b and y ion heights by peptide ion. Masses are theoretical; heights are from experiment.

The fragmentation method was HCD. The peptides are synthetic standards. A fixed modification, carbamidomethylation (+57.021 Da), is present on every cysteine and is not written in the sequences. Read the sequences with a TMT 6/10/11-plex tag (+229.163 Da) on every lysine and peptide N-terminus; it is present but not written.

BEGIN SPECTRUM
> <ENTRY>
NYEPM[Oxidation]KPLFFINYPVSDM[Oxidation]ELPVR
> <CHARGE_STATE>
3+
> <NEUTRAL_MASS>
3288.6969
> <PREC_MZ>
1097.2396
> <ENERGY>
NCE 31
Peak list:
175.1190 -> I=1111 <y1>,
344.2131 -> I=2221 <b1>,
371.2401 -> I=2221 <y3>,
484.3242 -> I=3332 <y4>,
507.2765 -> I=2221 <b2>,
579.7948 -> I=1111 <y10^2>,
619.3362 -> I=5556 <b6^2>,
636.3190 -> I=7778 <b3>,
724.4046 -> I=3332 <b8^2>,
760.4022 -> I=3332 <y6>,
797.9388 -> I=7778 <b9^2>,
871.4730 -> I=8886 <b10^2>,
928.0151 -> I=6664 <b11^2>,
962.4612 -> I=1111 <y8>,
985.0365 -> I=9999 <b12^2>,
1066.5682 -> I=8886 <b13^2>,
1158.5823 -> I=9999 <y10>,
1265.6582 -> I=2221 <b17^2>,
1321.6456 -> I=2221 <y11>,
1327.6998 -> I=2221 <y20^2>,
1435.6886 -> I=3332 <y12>,
1548.7727 -> I=1111 <y13>,
1695.8411 -> I=1111 <y14>
END SPECTRUM

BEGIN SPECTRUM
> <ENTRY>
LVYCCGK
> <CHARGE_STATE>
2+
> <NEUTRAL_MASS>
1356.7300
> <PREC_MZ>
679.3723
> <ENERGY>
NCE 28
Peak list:
343.2543 -> I=9999 <b1>,
376.2757 -> I=1600 <y1>,
377.1829 -> I=400 <y4^2>,
433.2972 -> I=2099 <y2>,
442.3227 -> I=9398 <b2>,
458.7145 -> I=200 <y5^2>,
508.2487 -> I=300 <y6^2>,
593.3278 -> I=3200 <y3>,
605.3860 -> I=3300 <b3>,
753.3585 -> I=4799 <y4>,
765.4167 -> I=1500 <b4>,
916.4218 -> I=8197 <y5>,
925.4473 -> I=700 <b5>,
982.4688 -> I=300 <b6>,
1015.4902 -> I=6000 <y6>
END SPECTRUM

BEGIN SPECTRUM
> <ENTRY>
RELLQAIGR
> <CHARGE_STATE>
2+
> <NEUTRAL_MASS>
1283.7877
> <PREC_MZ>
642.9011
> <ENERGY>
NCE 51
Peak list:
175.1190 -> I=9999 <y1>,
232.1404 -> I=2258 <y2>,
345.2245 -> I=752 <y3>,
371.2447 -> I=1290 <b4^2>,
386.2713 -> I=2473 <b1>,
416.2616 -> I=752 <y4>,
435.2740 -> I=3225 <b5^2>,
515.3139 -> I=1290 <b2>,
544.3202 -> I=860 <y5>,
628.3979 -> I=1936 <b3>,
657.4042 -> I=1075 <y6>,
741.4821 -> I=4516 <b4>,
770.4883 -> I=1936 <y7>,
869.5406 -> I=3872 <b5>,
899.5309 -> I=1827 <y8>
END SPECTRUM

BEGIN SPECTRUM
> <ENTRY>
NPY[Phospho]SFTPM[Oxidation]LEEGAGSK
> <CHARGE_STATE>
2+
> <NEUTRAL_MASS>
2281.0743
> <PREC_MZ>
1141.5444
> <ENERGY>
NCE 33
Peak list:
344.2131 -> I=9999 <b1>,
376.2757 -> I=1200 <y1>,
441.2659 -> I=300 <b2>,
463.3078 -> I=500 <y2>,
520.3292 -> I=1200 <y3>,
591.3663 -> I=400 <y4>,
648.3878 -> I=1500 <y5>,
684.2955 -> I=600 <b3>,
771.3276 -> I=400 <b4>,
777.4304 -> I=1000 <y6>,
906.4730 -> I=700 <y7>,
918.3960 -> I=600 <b5>,
969.9415 -> I=200 <y15^2>,
1019.4437 -> I=900 <b6>,
1263.6453 -> I=1000 <y10>,
1364.6929 -> I=300 <y11>,
1634.7010 -> I=100 <b11>,
1938.8757 -> I=200 <y15>
END SPECTRUM

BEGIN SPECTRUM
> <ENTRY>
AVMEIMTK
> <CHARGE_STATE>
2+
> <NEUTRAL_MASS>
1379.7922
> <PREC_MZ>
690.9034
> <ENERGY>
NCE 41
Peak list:
301.2073 -> I=9999 <b1>,
376.2757 -> I=3300 <y1>,
400.2757 -> I=6000 <b2>,
477.3234 -> I=3300 <y2>,
531.3162 -> I=4099 <b3>,
608.3639 -> I=3000 <y3>,
660.3588 -> I=9398 <b4>,
721.4479 -> I=1400 <y4>,
773.4429 -> I=3000 <b5>,
850.4905 -> I=800 <y5>,
904.4833 -> I=1100 <b6>,
981.5311 -> I=1200 <y6>,
1005.5311 -> I=400 <b7>,
1080.5995 -> I=600 <y7>
END SPECTRUM

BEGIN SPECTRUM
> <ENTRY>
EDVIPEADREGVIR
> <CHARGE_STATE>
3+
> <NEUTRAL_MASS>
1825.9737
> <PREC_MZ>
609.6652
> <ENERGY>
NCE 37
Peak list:
175.1190 -> I=9999 <y1>,
288.2030 -> I=606 <y2>,
359.2128 -> I=1515 <b1>,
365.2219 -> I=9394 <y6^2>,
422.7354 -> I=303 <y7^2>,
444.2929 -> I=2121 <y4>,
458.2540 -> I=6967 <y8^2>,
474.2397 -> I=8485 <b2>,
571.3016 -> I=2121 <y10^2>,
573.3082 -> I=9091 <b3>,
627.8437 -> I=1212 <y11^2>,
677.3779 -> I=2727 <y12^2>,
686.3922 -> I=4545 <b4>,
720.8621 -> I=606 <b11^2>,
734.8914 -> I=909 <y13^2>,
770.3962 -> I=1817 <b12^2>,
826.9383 -> I=1212 <b13^2>,
912.4876 -> I=606 <b6>,
1098.5516 -> I=303 <b8>
END SPECTRUM

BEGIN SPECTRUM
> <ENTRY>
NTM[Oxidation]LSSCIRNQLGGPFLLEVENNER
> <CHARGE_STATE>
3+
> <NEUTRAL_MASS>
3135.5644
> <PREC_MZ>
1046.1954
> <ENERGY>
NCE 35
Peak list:
175.1190 -> I=9999 <y1>,
344.2131 -> I=8334 <b1>,
418.2045 -> I=1666 <y3>,
445.2608 -> I=5000 <b2>,
532.2474 -> I=8334 <y4>,
661.2900 -> I=1666 <y5>,
760.3584 -> I=8334 <y6>,
857.9416 -> I=3332 <y15^2>,
889.4010 -> I=6664 <y7>,
993.0136 -> I=1666 <y17^2>,
1002.4850 -> I=5000 <y8>,
1011.5085 -> I=5000 <b16^2>,
1049.5557 -> I=1666 <y18^2>,
1068.0505 -> I=3332 <b17^2>,
1115.5691 -> I=3332 <y9>,
1129.5709 -> I=1666 <y19^2>,
1173.0869 -> I=3332 <y20^2>,
1189.1139 -> I=1666 <b19^2>,
1216.6030 -> I=5000 <y21^2>,
1273.1450 -> I=3332 <y22^2>,
1303.1694 -> I=3332 <b21^2>,
1359.6903 -> I=5000 <y11>,
1416.7118 -> I=1666 <y12>,
1422.7031 -> I=5000 <b10>,
1473.7333 -> I=6664 <y13>,
1586.8173 -> I=1666 <y14>
END SPECTRUM